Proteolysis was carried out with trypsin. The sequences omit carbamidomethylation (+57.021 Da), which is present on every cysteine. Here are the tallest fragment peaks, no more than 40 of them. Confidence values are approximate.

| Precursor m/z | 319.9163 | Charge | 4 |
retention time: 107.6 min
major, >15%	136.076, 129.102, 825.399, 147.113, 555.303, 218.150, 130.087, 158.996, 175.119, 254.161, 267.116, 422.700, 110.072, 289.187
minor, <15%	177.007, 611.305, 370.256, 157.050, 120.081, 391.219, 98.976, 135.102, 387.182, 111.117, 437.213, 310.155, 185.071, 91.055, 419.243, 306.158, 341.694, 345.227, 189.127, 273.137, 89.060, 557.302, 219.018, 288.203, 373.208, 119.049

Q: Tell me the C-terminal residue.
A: K, lysine.

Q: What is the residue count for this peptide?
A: It contains 11 residues.

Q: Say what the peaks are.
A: 147.113 (y1 +K), 218.150 (y2 +A), 289.187 (y3 +A), 254.161 (b2 +RP), 391.219 (b3 +H), 611.305 (b5 +YG), 306.158 (b5^2), 825.399 (b7 +VD), 129.102 (y1-18), 130.087 (y1-17), 373.208 (b3-18), 110.072 (imm H), 136.076 (imm Y)

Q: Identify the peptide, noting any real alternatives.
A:
1) RPHYGVDYAAK	0.99

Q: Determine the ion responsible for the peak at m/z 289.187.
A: Identity of m/z 289.187: y3 - the last 3 residues (AAK), charge 1+.

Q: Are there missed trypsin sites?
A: Missed sites: 0.

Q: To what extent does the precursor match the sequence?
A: Calculated m/z 319.9163 implies an error of +0.1 ppm.

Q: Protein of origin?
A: Metalloendopeptidase like protein (NCTC13338_01021, A0A377IRH3, Helicobacter pylori), residues 260 to 270; it is shared, with other genes numbering 37.